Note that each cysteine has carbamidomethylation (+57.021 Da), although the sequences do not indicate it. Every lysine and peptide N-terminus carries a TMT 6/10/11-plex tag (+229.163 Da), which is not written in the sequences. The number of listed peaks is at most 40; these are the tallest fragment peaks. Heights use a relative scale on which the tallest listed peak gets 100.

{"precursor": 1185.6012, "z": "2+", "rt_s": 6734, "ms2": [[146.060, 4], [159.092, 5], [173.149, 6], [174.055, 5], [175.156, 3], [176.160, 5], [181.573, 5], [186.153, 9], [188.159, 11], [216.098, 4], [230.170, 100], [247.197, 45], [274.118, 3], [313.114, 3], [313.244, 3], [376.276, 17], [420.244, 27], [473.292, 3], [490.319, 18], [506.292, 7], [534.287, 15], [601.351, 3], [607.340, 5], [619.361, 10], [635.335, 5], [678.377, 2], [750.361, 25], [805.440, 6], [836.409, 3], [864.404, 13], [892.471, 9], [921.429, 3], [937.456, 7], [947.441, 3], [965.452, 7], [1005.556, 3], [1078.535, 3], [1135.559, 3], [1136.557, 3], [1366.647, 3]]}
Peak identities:
* 376.276 = y1
* 490.319 = y2
* 619.361 = y3
* 805.440 = y4
* 892.471 = y5
* 1005.556 = y6
* 420.244 = b1
* 534.287 = b2
* 635.335 = b3
* 750.361 = b4
* 864.404 = b5
* 965.452 = b6
* 1078.535 = b7
* 1135.559 = b8
* 473.292 = y2-NH3
* 601.351 = y3-H2O
* 947.441 = b6-H2O
* 506.292 = a2
* 607.340 = a3
* 836.409 = a5
* 937.456 = a6
* 216.098 = int. NT
* 274.118 = int. SW
* 159.092 = imm W
* 230.170 = whole tag
* 1136.557 = b8 iso1
Proposed peptides:
1) W[Trp->Kynurenin]NTDNTLGTEISWENK - 0.90
Modified residues: oxidation to kynurenine on W1
Theoretical neutral mass: 2369.1905 Da
Bond coverage: 14 of 15
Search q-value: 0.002
Source protein: Non-selective voltage-gated ion channel VDAC3 (Vdac3, Q60931)
Protein positions: 75-90
Taxon: Mus musculus
Precursor neutral mass: 2369.188 Da
Order not fixed by the main ion series: T9-E10

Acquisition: Material from Mus musculus was analysed. Sample conditions: strain: C57BL/6J background; material: hippocampus; time: postnatal day 20; extract: total proteome (phospho-enrichment flow-through), high-pH reversed-phase fraction; tmt mix: 5 control and 5 Ndr1/2 double knockout hippocampi; fraction: high-pH fraction 4. Proteolysis was carried out with trypsin. The instrument was Orbitrap Eclipse, and the fragmentation method was HCD.